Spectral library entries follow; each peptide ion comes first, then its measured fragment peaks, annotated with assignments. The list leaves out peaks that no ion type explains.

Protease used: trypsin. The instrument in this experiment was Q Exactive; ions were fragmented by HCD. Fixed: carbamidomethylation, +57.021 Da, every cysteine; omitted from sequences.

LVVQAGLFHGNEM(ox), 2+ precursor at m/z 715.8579
pk 101.07 0.153 "immonium Q" / pk 104.05 0.090 "immonium M" / pk 110.07 0.332 "immonium H" / pk 120.08 0.408 "immonium F" / pk 166.05 0.148 "y1" / pk 185.17 0.873 "a2"
pk 213.16 1.000 "b2" / pk 299.17 0.141 "int. VQA" / pk 312.23 0.122 "b3" / pk 551.25 0.091 "y10-H2O++" / pk 603.22 0.178 "y5" / pk 750.29 0.117 "y6"
pk 856.40 0.124 "y8-CH4SO" / pk 920.39 0.372 "y8" / pk 927.43 0.229 "y9-CH4SO" / pk 991.43 0.479 "y9" / pk 1102.47 0.170 "y10-NH3" / pk 1218.55 0.200 "y11"
Confidence: 99%